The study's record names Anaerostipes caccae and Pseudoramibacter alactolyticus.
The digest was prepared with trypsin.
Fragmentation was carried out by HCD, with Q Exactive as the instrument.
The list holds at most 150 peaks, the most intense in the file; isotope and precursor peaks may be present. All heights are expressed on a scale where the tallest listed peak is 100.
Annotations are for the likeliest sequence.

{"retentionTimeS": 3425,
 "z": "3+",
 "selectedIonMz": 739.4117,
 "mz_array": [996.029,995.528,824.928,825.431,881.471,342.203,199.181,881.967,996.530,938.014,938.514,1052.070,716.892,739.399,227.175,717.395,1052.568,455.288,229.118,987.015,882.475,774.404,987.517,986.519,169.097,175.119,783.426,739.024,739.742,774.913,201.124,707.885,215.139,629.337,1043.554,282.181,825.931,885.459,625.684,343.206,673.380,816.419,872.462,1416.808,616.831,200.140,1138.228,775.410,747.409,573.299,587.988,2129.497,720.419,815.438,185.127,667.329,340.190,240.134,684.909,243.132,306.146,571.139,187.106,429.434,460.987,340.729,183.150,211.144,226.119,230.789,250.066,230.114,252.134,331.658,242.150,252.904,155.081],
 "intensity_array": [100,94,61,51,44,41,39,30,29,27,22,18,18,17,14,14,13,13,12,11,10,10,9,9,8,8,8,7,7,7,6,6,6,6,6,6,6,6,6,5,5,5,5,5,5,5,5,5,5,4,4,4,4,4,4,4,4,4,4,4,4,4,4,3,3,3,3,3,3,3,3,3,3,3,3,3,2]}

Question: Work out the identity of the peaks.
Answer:
175.12 → y1 +R
747.41 → y6
616.83 → y10²⁺
673.38 → y11²⁺ +I
716.89 → y12²⁺ +S
774.40 → y13²⁺ +D
824.93 → y14²⁺ +T
881.47 → y15²⁺ +I
938.01 → y16²⁺ +L
995.53 → y17²⁺ +D
1052.07 → y18²⁺ +I
227.18 → b2 +II
342.20 → b3 +D
455.29 → b4 +L
573.30 → y5-H2O
707.89 → y12-H2O²⁺
816.42 → y14-NH3²⁺
872.46 → y15-H2O²⁺
986.52 → y17-H2O²⁺
987.02 → y17-NH3²⁺
1043.55 → y18-NH3²⁺
199.18 → a2
169.10 → internal VS-H2O
187.11 → internal VS
201.12 → internal SI
215.14 → internal IT
229.12 → internal ID
243.13 → internal EL
343.21 → b3 M+1
717.40 → y12²⁺ M+1
774.91 → y13²⁺ M+1
775.41 → y13²⁺ M+2
825.43 → y14²⁺ M+1
825.93 → y14²⁺ M+2
881.97 → y15²⁺ M+1
882.48 → y15²⁺ M+2
938.51 → y16²⁺ M+1
987.52 → y17-NH3²⁺ M+1
996.03 → y17²⁺ M+1
996.53 → y17²⁺ M+2
1052.57 → y18²⁺ M+1

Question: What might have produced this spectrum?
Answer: IIDLITDSIKELDRETVSR
Reliability: 99%
Runners-up: none close

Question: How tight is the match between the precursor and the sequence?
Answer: Error +3.3 ppm vs. calculated m/z 739.4093.